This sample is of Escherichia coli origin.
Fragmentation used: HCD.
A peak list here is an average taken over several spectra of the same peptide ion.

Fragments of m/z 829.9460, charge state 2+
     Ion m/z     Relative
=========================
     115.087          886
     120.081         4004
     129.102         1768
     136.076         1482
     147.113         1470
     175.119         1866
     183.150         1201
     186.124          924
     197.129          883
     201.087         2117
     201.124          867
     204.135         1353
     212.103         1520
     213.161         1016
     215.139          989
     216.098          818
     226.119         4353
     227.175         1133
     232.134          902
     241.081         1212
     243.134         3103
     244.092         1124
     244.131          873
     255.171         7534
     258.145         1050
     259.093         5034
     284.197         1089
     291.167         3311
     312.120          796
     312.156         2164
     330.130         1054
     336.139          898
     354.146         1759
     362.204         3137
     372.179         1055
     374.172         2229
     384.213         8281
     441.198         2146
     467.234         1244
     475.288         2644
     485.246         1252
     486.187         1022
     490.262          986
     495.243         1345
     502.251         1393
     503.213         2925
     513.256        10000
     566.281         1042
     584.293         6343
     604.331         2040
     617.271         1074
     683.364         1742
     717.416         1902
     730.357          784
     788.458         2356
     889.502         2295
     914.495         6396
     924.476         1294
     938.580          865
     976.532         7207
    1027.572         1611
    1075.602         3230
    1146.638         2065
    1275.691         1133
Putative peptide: [Formyl]-ILEEAVSTALELASGK
Reliability: almost certain, 99%
Also possible: nothing close
Mods: formylation on the N-terminus
Chemical formula: C72H123N17O27
Theoretical neutral mass: 1657.8774 Da
Matched intensity: 65%
Bonds covered: 14 of 15
Order not fixed by the main ion series: I1-L2
Labelled peaks: y(1)-H2O (129.102), y(1) (147.113), y(2)-H2O (186.124), internal EA (201.087), y(2) (204.135), internal LE-CO (215.139), internal ASG (216.098), a(2) (227.175), internal EE-H2O (241.081), internal LE (243.134), b(2) (255.171), internal AVS (258.145), internal EE (259.093), y(3) (291.167), internal EEA-H2O (312.120), internal EEA (330.130), y(4) (362.204), internal LEE (372.179), b(3) (384.213), y(5) (475.288), b(4)-H2O (495.243), b(4) (513.256), b(5)-H2O (566.281), b(5) (584.293), y(6) (604.331), b(6) (683.364), y(7) (717.416), y(8) (788.458), y(9) (889.502), b(9)-H2O (924.476), y(10) (976.532), y(11) (1075.602), y(12) (1146.638), y(13) (1275.691)